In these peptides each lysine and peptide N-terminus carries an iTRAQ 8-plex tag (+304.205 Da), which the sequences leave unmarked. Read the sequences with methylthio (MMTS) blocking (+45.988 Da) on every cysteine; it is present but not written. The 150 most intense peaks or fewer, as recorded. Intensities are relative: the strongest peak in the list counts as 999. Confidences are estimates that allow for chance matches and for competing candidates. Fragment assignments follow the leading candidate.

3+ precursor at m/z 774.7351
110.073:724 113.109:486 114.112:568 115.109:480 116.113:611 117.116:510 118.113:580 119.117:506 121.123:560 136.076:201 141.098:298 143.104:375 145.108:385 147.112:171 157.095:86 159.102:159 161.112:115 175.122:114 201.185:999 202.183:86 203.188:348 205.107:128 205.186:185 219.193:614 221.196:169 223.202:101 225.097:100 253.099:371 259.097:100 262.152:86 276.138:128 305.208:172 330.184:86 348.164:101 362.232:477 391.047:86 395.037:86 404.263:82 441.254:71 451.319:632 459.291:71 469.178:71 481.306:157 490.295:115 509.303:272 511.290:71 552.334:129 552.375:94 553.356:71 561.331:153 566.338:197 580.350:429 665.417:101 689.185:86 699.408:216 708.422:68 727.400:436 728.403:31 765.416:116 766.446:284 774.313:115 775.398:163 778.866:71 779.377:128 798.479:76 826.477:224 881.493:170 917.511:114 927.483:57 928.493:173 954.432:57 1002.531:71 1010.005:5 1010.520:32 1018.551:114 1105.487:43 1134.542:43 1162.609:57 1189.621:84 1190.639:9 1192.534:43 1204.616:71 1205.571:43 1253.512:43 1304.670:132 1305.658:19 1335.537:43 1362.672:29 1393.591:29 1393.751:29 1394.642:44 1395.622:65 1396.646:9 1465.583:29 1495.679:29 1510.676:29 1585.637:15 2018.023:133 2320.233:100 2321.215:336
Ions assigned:
  110.073 imm H
  451.319 y1
  116.113 reporter
  118.113 reporter
  114.112 reporter
  117.116 reporter
  119.117 reporter
  113.109 reporter
  115.109 reporter
  362.232 b1
  727.400 b4
  580.350 b3
  509.303 b2
  826.477 b5
  566.338 y2
  881.493 y5
  481.306 a2
  1304.670 b9
  552.334 a3
  1018.551 y6
  665.417 y3
  1189.621 b8
  798.479 a5
  441.254 y5++
  778.866 b11++
  728.403 b4 13C
Top candidate: GFAFVTFDDHDTVDK [high]
Modified residues: only the fixed ones
Formula: C92[13C]14H156N24[15N]2O32
Calculated mass: 2321.1789 Da
Intensity explained: 45%
Bonds covered: 12 of 14
Source protein: Heterogeneous nuclear ribonucleoprotein A3 (HNRNPA3, P51991)
Stretches of unproven order: T6-D8

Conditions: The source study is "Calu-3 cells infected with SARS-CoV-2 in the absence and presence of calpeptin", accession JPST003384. The sample comes from Homo sapiens. The sample: strain: Calu-3; material: cells. Cleaved with trypsin. Recorded on TripleTOF 5600.